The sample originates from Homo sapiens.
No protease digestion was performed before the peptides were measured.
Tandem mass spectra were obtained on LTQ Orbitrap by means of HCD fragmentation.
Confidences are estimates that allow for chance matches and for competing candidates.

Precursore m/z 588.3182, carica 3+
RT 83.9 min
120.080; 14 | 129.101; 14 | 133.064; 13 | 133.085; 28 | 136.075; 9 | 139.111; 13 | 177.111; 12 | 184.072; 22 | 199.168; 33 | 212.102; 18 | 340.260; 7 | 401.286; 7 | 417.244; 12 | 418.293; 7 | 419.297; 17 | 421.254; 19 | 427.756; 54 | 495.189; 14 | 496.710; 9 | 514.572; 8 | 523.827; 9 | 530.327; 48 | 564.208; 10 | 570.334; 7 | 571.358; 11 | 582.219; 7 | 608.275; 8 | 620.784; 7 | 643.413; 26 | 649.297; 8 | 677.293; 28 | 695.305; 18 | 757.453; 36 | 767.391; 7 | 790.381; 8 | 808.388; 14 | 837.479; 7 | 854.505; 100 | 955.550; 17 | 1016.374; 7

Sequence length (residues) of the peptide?
The peptide is 15 residues long.

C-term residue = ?
Glutamate, written E.

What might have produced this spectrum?
- SPM[Oxidation]YSIITPNILRLE - 99%

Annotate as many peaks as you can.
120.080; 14 unknown | 129.101; 14 unknown | 133.064; 13 unknown | 133.085; 28 unknown | 136.075; 9 imm. Y | 139.111; 13 unknown | 177.111; 12 unknown | 184.072; 22 unknown | 199.168; 33 unknown | 212.102; 18 internal PN | 340.260; 7 unknown | 401.286; 7 unknown | 417.244; 12 y3 | 418.293; 7 unknown | 419.297; 17 unknown | 421.254; 19 unknown | 427.756; 54 y7^2 | 495.189; 14 b4 | 496.710; 9 unknown | 514.572; 8 unknown | 523.827; 9 unknown | 530.327; 48 y4 | 564.208; 10 b5-18 | 570.334; 7 unknown | 571.358; 11 unknown | 582.219; 7 b5 | 608.275; 8 internal PM[Oxidation]YSI | 620.784; 7 unknown | 643.413; 26 y5 | 649.297; 8 unknown | 677.293; 28 b6-18 | 695.305; 18 b6 | 757.453; 36 y6 | 767.391; 7 unknown | 790.381; 8 b7-18 | 808.388; 14 b7 | 837.479; 7 y7-17 | 854.505; 100 y7 | 955.550; 17 y8 | 1016.374; 7 unknown